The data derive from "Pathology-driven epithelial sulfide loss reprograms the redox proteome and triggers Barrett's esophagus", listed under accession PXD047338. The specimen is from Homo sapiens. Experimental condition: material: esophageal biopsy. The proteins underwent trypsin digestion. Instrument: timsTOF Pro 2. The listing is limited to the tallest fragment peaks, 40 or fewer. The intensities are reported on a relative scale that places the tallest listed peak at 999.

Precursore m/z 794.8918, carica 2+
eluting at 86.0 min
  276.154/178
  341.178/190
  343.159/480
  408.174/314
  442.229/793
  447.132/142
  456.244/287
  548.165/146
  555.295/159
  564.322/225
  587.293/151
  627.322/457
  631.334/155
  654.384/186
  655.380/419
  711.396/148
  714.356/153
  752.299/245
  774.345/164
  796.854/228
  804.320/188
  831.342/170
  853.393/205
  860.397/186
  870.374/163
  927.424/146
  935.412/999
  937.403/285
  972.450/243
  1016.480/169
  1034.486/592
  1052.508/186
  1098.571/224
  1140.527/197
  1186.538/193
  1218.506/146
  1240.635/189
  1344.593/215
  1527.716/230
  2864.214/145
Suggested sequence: VNEVIVGNDQLM[Oxidation]EI
Est. probability: 90%
Theoretical neutral mass: 1587.7814 Da; Matched intensity: 40%; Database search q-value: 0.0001; Measured neutral mass: 1587.769 Da; Residues whose order the peaks leave open: V1-E3, N8-L11, M12-I14
Peak identities: 343.159 is b3, 408.174 is y3, 442.229 is b4, 456.244 is int NEVI, 654.384 is b6, 711.396 is b7, 860.397 is y7-H2O, 935.412 is y8, 1016.480 is y9-H2O, 1034.486 is y9